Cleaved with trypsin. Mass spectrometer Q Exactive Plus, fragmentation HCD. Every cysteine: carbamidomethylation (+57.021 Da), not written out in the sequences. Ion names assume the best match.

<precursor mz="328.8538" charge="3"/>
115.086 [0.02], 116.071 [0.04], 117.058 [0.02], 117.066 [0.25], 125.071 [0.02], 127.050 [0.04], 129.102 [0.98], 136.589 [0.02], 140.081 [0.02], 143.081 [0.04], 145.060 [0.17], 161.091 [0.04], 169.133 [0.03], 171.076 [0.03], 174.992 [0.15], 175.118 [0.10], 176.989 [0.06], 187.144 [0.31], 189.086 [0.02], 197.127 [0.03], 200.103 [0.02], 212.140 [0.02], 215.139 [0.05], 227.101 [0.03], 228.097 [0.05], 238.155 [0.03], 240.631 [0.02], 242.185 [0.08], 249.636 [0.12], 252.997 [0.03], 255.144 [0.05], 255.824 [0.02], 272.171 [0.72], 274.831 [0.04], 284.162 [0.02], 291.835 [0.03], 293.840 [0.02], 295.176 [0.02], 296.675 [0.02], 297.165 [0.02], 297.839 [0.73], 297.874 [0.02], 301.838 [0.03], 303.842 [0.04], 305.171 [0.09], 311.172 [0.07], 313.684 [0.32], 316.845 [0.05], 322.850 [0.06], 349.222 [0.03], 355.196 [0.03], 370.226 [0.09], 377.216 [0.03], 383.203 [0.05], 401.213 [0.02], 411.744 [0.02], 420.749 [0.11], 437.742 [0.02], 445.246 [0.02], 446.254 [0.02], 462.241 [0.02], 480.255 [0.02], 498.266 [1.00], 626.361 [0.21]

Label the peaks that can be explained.
y1 175.118, y2 272.171, y2^2+ 136.589, y3 401.213, y4 498.266, y4^2+ 249.636, y5 626.361, y5^2+ 313.684, y6^2+ 370.226, y7^2+ 420.749, b2 145.060, y2-NH3 255.144, y3-H2O 383.203, y4-H2O 480.255, y4-H2O^2+ 240.631, y5-NH3^2+ 305.171, y7-H2O^2+ 411.744, b2-H2O 127.050, b3-H2O 228.097, b6-NH3^2+ 284.162, a2 117.066, precursor-H2O^3+ 322.850, internal ST-CO 161.091, internal ST-H2O 171.076, internal TI-CO 187.144, internal ST 189.086, internal TI-H2O 197.127, internal TI 215.139, internal PE 227.101, internal IK 242.185, internal KPE 355.196

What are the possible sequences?
GSTIKPEPR, almost certain, 99%

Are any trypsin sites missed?
None present.